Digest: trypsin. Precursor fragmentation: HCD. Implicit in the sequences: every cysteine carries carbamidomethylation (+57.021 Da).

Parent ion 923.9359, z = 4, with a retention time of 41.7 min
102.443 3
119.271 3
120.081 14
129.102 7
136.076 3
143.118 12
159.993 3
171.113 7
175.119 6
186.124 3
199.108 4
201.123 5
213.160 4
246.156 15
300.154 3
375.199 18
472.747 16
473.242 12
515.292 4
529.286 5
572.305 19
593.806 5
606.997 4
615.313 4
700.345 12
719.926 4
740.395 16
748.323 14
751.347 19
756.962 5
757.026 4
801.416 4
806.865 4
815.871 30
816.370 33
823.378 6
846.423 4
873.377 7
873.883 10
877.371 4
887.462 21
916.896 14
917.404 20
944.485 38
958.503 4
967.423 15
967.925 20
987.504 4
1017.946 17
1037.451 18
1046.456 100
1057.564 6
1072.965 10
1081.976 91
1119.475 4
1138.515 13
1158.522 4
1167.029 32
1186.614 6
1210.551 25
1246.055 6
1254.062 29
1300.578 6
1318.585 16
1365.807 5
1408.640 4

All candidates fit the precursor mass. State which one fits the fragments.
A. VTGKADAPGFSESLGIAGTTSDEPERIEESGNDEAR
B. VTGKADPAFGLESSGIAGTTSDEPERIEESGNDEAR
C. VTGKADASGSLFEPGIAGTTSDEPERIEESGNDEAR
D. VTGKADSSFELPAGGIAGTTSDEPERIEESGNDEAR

Candidate B: VTGKADPAFGLESSGIAGTTSDEPERIEESGNDEAR. The matched b and y ions number 22 for A, 29 for B, 20 for C and 19 for D.

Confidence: almost certain
Identified fragments: 120.08 is Imm-F, 143.12 is int(GL-CO), 171.11 is int(GL), 175.12 is y1, 186.12 is int(GK), 201.12 is b2, 246.16 is y2, 300.15 is int(GLE), 375.20 is y3, 472.75 is b10(2+), 529.29 is b11(2+), 572.31 is b6, 593.81 is b12(2+), 615.31 is int(PAFGLE), 700.35 is b15-H2O(2+), 740.40 is b8, 748.32 is y7, 751.35 is y13(2+), 801.42 is b17(2+), 806.87 is y14-H2O(2+), 815.87 is y14(2+), 816.37 is y14(2+) M+1, 873.38 is y15(2+), 873.88 is y15(2+) M+1, 877.37 is y8, 887.46 is b9, 916.90 is y16(2+), 917.40 is y16(2+) M+1, 944.49 is b10, 967.42 is y17(2+), 967.93 is y17(2+) M+1, 1017.95 is y18(2+), 1037.45 is y19-H2O(2+), 1046.46 is y19(2+), 1057.56 is b11, 1072.97 is y20-H2O(2+), 1081.98 is y20(2+), 1138.52 is y21(2+), 1158.52 is y22-NH3(2+), 1167.03 is y22(2+), 1186.61 is b12, 1210.55 is y23(2+), 1254.06 is y24(2+), 1318.59 is y25(2+)